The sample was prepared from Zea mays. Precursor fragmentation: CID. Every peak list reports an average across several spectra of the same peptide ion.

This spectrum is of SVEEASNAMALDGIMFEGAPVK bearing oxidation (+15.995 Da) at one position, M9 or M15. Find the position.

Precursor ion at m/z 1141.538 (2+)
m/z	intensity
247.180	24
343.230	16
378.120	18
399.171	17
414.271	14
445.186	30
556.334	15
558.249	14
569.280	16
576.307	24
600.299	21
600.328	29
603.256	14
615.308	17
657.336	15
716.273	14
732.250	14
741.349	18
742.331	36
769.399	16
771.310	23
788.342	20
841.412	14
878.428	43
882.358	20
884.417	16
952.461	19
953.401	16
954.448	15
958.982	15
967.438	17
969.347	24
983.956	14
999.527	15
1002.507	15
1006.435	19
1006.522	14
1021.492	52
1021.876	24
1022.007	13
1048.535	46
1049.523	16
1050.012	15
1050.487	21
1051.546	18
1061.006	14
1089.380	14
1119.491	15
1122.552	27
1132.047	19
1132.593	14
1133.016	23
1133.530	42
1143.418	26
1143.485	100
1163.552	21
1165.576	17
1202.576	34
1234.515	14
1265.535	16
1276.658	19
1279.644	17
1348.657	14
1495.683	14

The position is M9, as in SVEEASNAM[Oxidation]ALDGIMFEGAPVK. The site that agrees with y8 at 878.428, y10 at 1048.535 and y11 at 1163.552 is M9 and not M15.

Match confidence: very strong
Identified fragments: 343.230 = y3 | 414.271 = y4 | 445.186 = b4 | 600.328 = y6 | 603.256 = b6 | 771.310 = b8-17 | 788.342 = b8 | 878.428 = y8 | 983.956 = y19^2 | 1048.535 = y10 | 1049.523 = y10+i | 1119.491 = b11 | 1133.016 = parent-17^2 | 1133.530 = parent-17^2+i | 1163.552 = y11 | 1234.515 = b12 | 1276.658 = y12